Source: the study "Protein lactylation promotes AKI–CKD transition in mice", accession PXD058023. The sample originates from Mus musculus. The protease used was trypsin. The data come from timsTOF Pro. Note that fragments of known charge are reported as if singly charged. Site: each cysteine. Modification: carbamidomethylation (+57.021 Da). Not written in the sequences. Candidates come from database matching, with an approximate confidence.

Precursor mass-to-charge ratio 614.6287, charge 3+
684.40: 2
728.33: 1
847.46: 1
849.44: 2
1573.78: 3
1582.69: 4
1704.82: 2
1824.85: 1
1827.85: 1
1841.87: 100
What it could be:
#1 HMCSVLQHK(+86.04)MDELK	unlikely, 35%
Observed mass: 1840.864 Da
Annotated peaks:
684.40: 2 <unknown>
728.33: 1 <b6>
847.46: 1 <unknown>
849.44: 2 <y6>
1573.78: 3 <y12>
1582.69: 4 <b12>
1704.82: 2 <y13>
1824.85: 1 <unknown>
1827.85: 1 <unknown>
1841.87: 100 <parent>